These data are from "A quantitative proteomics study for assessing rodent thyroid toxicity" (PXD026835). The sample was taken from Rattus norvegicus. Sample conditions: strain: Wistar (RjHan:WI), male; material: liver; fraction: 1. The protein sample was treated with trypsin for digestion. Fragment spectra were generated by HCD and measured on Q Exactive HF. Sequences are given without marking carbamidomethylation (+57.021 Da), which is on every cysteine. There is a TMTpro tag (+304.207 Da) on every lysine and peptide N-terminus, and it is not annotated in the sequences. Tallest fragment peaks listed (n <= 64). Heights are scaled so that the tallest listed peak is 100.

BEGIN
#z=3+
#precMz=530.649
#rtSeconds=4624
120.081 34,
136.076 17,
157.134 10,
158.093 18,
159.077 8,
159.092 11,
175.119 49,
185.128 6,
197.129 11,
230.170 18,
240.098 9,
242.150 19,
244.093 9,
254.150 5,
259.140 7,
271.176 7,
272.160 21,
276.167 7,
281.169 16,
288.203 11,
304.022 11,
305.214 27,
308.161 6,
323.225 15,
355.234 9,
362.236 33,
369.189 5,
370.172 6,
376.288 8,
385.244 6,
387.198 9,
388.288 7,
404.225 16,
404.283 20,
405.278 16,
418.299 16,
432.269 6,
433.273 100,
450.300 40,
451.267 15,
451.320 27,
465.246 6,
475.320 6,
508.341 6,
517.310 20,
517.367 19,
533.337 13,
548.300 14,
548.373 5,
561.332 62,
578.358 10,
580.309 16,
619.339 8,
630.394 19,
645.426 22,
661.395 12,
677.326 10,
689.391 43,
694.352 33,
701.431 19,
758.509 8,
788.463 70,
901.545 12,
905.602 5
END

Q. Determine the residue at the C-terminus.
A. Arginine (R).

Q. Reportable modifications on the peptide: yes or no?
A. None.

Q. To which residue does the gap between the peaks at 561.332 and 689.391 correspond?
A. It works out to 128.059, which fits glutamine (Q) (residue mass 128.059).

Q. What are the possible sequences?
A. GAQQISALLQTR
ID confidence: 99%

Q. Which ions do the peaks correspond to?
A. 157.134: AL-CO internal, 158.093: y1-NH3, 159.077: SA internal, 175.119: y1, 185.128: AL internal, 242.150: QI internal, 254.150: ISA-H2O internal, 259.140: y2-NH3, 272.160: ISA internal, 276.167: y2, 305.214: whole tag, 355.234: LLQ internal, 362.236: b1, 385.244: ISAL internal, 387.198: y3-NH3, 404.225: y3, 405.278: a2, 433.273: b2, 517.310: y4, 533.337: a3, 561.332: b3, 630.394: y5, 661.395: a4, 689.391: b4, 701.431: y6, 788.463: y7, 901.545: y8

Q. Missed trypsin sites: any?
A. Missed cleavages: none.

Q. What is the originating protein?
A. N-fatty-acyl-amino acid synthase/hydrolase PM20D1 (Pm20d1, A6IC31), residues 198 to 209.